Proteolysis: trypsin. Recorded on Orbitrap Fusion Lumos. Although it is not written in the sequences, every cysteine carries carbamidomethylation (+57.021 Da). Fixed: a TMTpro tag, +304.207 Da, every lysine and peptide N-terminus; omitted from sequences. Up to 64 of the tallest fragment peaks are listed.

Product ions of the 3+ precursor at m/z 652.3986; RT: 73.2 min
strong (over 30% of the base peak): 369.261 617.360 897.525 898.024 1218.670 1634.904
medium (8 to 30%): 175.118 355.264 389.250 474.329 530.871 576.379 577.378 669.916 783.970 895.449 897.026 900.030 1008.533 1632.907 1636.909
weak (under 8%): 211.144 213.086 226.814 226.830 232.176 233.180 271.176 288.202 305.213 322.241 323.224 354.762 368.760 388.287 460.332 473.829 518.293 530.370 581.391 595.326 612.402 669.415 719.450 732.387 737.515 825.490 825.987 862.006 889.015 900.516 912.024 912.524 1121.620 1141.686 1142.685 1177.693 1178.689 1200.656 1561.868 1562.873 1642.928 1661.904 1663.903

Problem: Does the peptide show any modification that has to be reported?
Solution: Negative.

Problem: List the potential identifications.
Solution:
1) KPIIYDVETLR: 0.99

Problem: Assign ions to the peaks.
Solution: 1218.670 is y10 | 617.360 is y5 | 369.261 is b1^2 | 669.916 is b6^2 | 895.449 is y7 | 474.329 is b3^2 | 530.871 is b4^2 | 175.118 is y1 | 389.250 is y3 | 1008.533 is y8 | 783.970 is b8^2 | 719.450 is b7^2 | 305.213 is intact tag | 732.387 is y6 | 825.987 is b9-NH3^2 | 825.490 is b9-H2O^2 | 1121.620 is y9 | 737.515 is b1 | 612.402 is b5^2 | 518.293 is y4 | 271.176 is y2-NH3 | 211.144 is internal PI | 288.202 is y2 | 1200.656 is y10-H2O

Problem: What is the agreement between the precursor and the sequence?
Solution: By calculation the m/z is 652.3989, which means an error of -0.4 ppm.

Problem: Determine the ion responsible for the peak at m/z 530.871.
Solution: The ion b4^2 accounts for m/z 530.871: the first 4 residues (KPII), charge 2+.

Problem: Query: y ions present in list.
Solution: y1, y2, y3, y4, y5, y6, y7, y8, y9 and y10.

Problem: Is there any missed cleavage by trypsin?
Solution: The peptide contains none.